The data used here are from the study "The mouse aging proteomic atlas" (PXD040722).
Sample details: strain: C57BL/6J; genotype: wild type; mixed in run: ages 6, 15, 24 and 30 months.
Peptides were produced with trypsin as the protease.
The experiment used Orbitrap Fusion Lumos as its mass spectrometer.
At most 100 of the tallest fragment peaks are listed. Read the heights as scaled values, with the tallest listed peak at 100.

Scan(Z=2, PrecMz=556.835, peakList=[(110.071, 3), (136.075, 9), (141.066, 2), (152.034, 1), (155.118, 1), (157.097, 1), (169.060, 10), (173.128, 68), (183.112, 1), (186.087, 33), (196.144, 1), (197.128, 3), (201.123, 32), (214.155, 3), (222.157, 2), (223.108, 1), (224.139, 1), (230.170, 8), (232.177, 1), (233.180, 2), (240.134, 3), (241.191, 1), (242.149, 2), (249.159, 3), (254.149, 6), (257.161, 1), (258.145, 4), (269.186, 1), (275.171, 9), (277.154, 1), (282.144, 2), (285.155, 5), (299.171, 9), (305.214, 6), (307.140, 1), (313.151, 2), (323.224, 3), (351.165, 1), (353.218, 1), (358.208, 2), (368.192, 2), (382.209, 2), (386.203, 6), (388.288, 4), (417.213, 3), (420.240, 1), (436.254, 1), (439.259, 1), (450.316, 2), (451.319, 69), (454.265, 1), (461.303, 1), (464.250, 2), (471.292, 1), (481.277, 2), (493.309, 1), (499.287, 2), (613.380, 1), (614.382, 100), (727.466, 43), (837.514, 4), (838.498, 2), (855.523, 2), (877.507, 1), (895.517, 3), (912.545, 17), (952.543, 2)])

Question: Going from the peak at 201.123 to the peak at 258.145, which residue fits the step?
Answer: Measured gap 57.022 versus residue mass 57.021: a match to glycine (G).

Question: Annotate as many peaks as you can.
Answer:
614.382 → y2
451.319 → y1
173.128 → a2
727.466 → y3
186.087 → int(GQ)
201.123 → b2
912.545 → y5
299.171 → int(GQL)
136.075 → Y immonium
305.214 → whole tag
386.203 → b4
285.155 → int(VGQ)
258.145 → b3
837.514 → y4-H2O
895.517 → y5-NH3
249.159 → int(LY-CO)
214.155 → int(QL-CO)
240.134 → b3-H2O
368.192 → b4-H2O
481.277 → b5-H2O
358.208 → a4
855.523 → y4
499.287 → b5
838.498 → y4-NH3
242.149 → int(QL)
183.112 → b2-H2O
157.097 → int(VG)
471.292 → a5
277.154 → int(LY)

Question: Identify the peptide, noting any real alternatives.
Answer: TVGQLYK[TMTpro]
Posterior probability: 0.98
Also possible: none found

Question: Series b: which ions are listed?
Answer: b2, b3, b4 and b5.

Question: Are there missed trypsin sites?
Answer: No missed cleavages.

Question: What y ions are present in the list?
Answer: y1, y2, y3, y4 and y5.

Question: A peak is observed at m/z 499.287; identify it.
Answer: The ion b5 accounts for m/z 499.287: the first 5 residues (TVGQL), charge 1+.